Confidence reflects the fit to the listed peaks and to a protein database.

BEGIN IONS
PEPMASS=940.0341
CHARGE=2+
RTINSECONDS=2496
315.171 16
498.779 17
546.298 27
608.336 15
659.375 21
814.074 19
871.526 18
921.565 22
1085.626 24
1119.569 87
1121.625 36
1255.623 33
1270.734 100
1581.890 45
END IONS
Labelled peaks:
659.375  y5
871.526  y7
1085.626  y9
1581.890  y14
608.336  b6
1121.625  b11
315.171  y2-H2O
Peptide: VPTPNVSVVDLVINVE(+57.02)K
Conf.: 0.30
Not ruled out: VPTPNVSVVDLVINVEK(+57.02), 0.10

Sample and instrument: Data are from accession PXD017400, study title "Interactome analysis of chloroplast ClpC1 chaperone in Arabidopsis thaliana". Source organism: Arabidopsis thaliana. Sample conditions: material: rosette leaf, StrepTactin affinity eluate. Digestion enzyme: trypsin. Instrument for these spectra: Q Exactive.